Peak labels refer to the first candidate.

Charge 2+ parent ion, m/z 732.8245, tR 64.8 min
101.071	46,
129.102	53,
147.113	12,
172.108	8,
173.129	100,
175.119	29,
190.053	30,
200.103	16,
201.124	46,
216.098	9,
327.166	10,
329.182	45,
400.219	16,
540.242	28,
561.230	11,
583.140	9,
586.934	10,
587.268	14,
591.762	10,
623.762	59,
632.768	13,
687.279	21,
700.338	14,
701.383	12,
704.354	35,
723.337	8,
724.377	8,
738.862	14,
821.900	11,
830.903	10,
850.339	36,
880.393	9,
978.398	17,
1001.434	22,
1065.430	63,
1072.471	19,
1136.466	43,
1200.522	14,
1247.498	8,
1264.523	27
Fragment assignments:
y1: 175.119
y4: 540.242
y5: 687.279
y6: 850.339
y7: 978.398
y8: 1065.430
y9: 1136.466
y10: 1264.523
y10^2: 632.768
b2: 201.124
b3: 329.182
b4: 400.219
y8-64: 1001.434
y9-64: 1072.471
y10-64: 1200.522
y10-17: 1247.498
y10-18^2: 623.762
a2: 173.129
int QA-28: 172.108
int QA: 200.103
int SQ: 216.098
Q immonium: 101.071
Peptide: TVQASQYM(+15.99)SYDR
Match confidence: 99%
Molecular formula: C61H93N17O23S
Calculated monoisotopic mass: 1463.6351 Da
Precursor mass error: -0.4 ppm
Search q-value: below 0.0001
Protein: Transcriptional regulator ATRX homolog (XNP, Q9GQN5)
Location: 1157-1168
Neutral mass: 1463.634 Da
Stretches of unproven order: T1-V2, S9-D11

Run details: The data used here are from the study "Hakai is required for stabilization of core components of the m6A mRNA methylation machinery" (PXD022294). organism=Drosophila melanogaster. Sample conditions: strain: S2R+; material: cells; genotype: control knockdown (lacZ dsRNA). The proteins were cleaved with trypsin. Instrument: Q Exactive Plus (fragmentation by HCD).